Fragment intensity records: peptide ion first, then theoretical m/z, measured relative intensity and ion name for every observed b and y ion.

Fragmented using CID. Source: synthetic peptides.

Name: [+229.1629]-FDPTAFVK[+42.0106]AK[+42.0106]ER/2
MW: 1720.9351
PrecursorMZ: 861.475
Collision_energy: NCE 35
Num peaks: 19
377.239 6 b1
474.267 1 y3
492.266 55 b2
545.304 2 y4
690.366 2 b4
715.410 4 y5
761.403 3 b5
814.478 3 y6
908.472 4 b6
961.547 6 y7
1007.540 5 b7
1032.584 4 y8
1133.631 2 y9
1177.646 5 b8
1230.684 100 y10
1248.683 3 b9
1345.711 9 y11
1418.788 1 b10
1547.831 3 b11

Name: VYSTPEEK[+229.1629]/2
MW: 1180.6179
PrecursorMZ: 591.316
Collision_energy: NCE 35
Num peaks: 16
263.139 14 b2
350.171 4 b3
366.210 37 y4²⁺
376.276 14 y1
416.734 16 y5²⁺
451.219 14 b4
460.250 8 y6²⁺
505.318 6 y2
541.782 6 y7²⁺
548.271 5 b5
634.361 2 y3
677.314 1 b6
731.414 100 y4
806.357 2 b7
832.461 6 y5
919.493 24 y6

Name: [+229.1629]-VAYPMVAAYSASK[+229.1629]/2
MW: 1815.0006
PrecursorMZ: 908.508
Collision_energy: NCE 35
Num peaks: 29
329.239 20 b1
376.276 44 y1
400.276 43 b2
428.242 1 y6²⁺
463.308 22 y2
513.295 2 y8²⁺
534.345 10 y3
563.339 66 b3
578.815 2 y9²⁺
621.377 24 y4
660.392 5 b4
708.873 4 y11²⁺
744.392 4 y12²⁺
784.440 43 y5
791.432 18 b5
855.477 31 y6
890.501 79 b6
926.514 22 y7
961.538 12 b7
1025.583 11 y8
1032.575 19 b8
1156.623 5 y9
1195.638 10 b9
1253.676 100 y10
1282.670 3 b10
1353.707 7 b11
1416.740 19 y11
1440.740 11 b12
1487.777 19 y12

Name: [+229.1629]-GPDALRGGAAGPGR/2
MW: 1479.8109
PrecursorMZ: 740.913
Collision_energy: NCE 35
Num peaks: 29
287.192 4 b1
329.193 3 y3
384.244 2 b2
386.215 4 y4
457.252 4 y5
491.781 60 y11²⁺
499.271 100 b3
528.289 2 y6
548.309 3 b10²⁺
549.294 2 y12²⁺
570.308 5 b4
576.820 3 b11²⁺
585.310 6 y7
597.821 6 y13²⁺
625.346 3 b12²⁺
642.332 23 y8
653.857 17 b13²⁺
683.393 7 b5
798.433 3 y9
839.494 8 b6
896.515 2 b7
911.517 3 y10
953.537 1 b8
982.554 51 y11
1024.574 3 b9
1095.611 3 b10
1097.581 1 y12
1152.632 3 b11
1306.707 11 b13

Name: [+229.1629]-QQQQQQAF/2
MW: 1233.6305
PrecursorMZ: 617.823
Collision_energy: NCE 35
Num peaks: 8
237.123 20 y2
358.229 20 b1
365.182 40 y3
486.287 40 b2
493.241 40 y4
742.405 80 b4
870.463 100 b5
998.522 60 b6

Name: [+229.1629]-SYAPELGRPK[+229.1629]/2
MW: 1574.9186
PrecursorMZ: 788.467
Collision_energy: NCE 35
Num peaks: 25
317.202 16 b1
376.276 15 y1
400.271 5 y5²⁺
464.793 3 y6²⁺
473.328 21 y2
480.266 35 b2
513.319 9 y7²⁺
548.837 3 y8²⁺
551.303 54 b3
552.306 15 b8²⁺
600.832 4 b9²⁺
629.430 5 y3
630.369 10 y9²⁺
648.355 2 b4
686.451 17 y4
777.398 25 b5
799.535 38 y5
890.482 9 b6
928.578 4 y6
947.504 3 b7
1025.630 100 y7
1096.668 33 y8
1103.605 22 b8
1200.657 7 b9
1259.731 18 y9

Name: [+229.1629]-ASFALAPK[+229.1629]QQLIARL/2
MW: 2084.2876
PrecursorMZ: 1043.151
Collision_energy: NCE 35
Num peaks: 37
301.207 6 b1
388.239 10 b2
472.324 4 y4
535.308 20 b3
585.408 4 y5
599.895 13 y8²⁺
606.345 50 b4
648.422 13 y9²⁺
683.940 6 y10²⁺
686.921 3 b9²⁺
713.467 6 y6
719.429 52 b5
740.482 5 y11²⁺
750.951 6 b10²⁺
776.001 3 y12²⁺
790.466 49 b6
807.493 11 b11²⁺
841.525 21 y7
849.535 4 y13²⁺
864.035 12 b12²⁺
887.519 1 b7
893.051 20 y14²⁺
899.553 10 b13²⁺
977.604 37 b14²⁺
1198.783 3 y8
1244.777 3 b8
1295.836 100 y9
1366.873 53 y10
1372.835 4 b9
1479.957 19 y11
1500.894 4 b10
1550.994 13 y12
1613.978 3 b11
1698.063 7 y13
1727.062 5 b12
1785.095 11 y14
1798.099 2 b13

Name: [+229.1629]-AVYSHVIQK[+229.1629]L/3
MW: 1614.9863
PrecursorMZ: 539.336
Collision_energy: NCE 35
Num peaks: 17
309.213 1 y3²⁺
365.755 1 y4²⁺
394.219 100 b5²⁺
415.289 1 y5²⁺
443.753 77 b6²⁺
483.819 6 y6²⁺
489.360 27 y2
500.295 23 b7²⁺
527.335 2 y7²⁺
563.339 4 b3
564.324 18 b8²⁺
617.418 49 y3
650.371 19 b4
730.502 77 y4
787.430 12 b5
829.571 12 y5
886.498 2 b6

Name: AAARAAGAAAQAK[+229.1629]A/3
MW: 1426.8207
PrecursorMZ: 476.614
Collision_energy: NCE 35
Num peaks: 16
323.708 3 y4²⁺
356.198 2 b9²⁺
359.226 2 y5²⁺
391.717 5 b10²⁺
430.264 1 y7²⁺
441.257 7 b5
447.313 100 y2
455.746 21 b11²⁺
458.774 2 y8²⁺
491.265 19 b12²⁺
518.350 9 y3
640.353 1 b8
643.381 2 y12²⁺
646.409 3 y4
711.390 3 b9
782.427 4 b10

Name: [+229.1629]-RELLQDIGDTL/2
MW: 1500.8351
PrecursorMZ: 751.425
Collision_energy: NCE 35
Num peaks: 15
386.271 1 b1
435.274 3 b5²⁺
492.787 55 b6²⁺
515.314 2 b2
518.282 3 y5
549.329 6 b7²⁺
577.840 3 b8²⁺
628.398 3 b3
635.354 100 b9²⁺
685.878 25 b10²⁺
741.482 5 b4
869.541 3 b5
984.568 10 b6
1097.652 2 b7
1269.700 1 b9

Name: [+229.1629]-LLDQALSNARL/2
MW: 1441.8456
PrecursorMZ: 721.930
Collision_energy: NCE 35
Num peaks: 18
343.254 20 b1
359.240 3 y3
456.338 14 b2
473.283 3 y4
560.315 8 y5
571.365 100 b3
656.383 92 b10²⁺
673.399 10 y6
699.424 20 b4
744.436 7 y7
770.461 15 b5
872.495 81 y8
883.545 15 b6
970.577 7 b7
987.522 19 y9
1084.620 5 b8
1100.606 20 y10
1155.657 3 b9